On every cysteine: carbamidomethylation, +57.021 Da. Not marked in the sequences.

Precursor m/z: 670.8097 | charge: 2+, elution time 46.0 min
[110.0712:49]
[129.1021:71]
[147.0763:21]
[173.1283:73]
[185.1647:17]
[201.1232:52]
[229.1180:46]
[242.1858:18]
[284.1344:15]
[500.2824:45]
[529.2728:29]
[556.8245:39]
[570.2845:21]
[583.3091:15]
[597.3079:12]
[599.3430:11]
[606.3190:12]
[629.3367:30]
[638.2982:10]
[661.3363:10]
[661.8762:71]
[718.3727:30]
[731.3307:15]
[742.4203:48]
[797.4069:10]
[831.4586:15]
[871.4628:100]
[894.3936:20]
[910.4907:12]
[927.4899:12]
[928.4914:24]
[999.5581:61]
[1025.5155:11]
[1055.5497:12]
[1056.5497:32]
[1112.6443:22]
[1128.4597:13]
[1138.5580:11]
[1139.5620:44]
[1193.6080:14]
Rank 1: VLSM[Oxidation]YSDPEQR (90%)
Molecular formula: C56H89N15O21S; Calculated mass: 1339.6078 Da; Error: -2.2 ppm; Share of listed intensity explained: 8%; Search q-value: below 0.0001; Observed mass: 1339.605 Da; Order not shown by the fragments: V1-L2, S3-M4, S6-D7, P8-R11
Assigned peaks:
185.1647: a2
529.2728: y4
731.3307: y6
894.3936: y7
1128.4597: y9
Likely also present: EVIKEIQTAGPR (2+, m/z 670.88): b2 229.1180, b5 599.3430, y6 629.3367, y7 742.4203, y8 871.4628, y9 999.5581, y10 1112.6443

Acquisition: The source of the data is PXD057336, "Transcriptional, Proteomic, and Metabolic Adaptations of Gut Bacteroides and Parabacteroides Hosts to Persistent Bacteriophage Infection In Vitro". Digestion of the proteins employed trypsin. These are HCD spectra acquired on Orbitrap Exploris 480.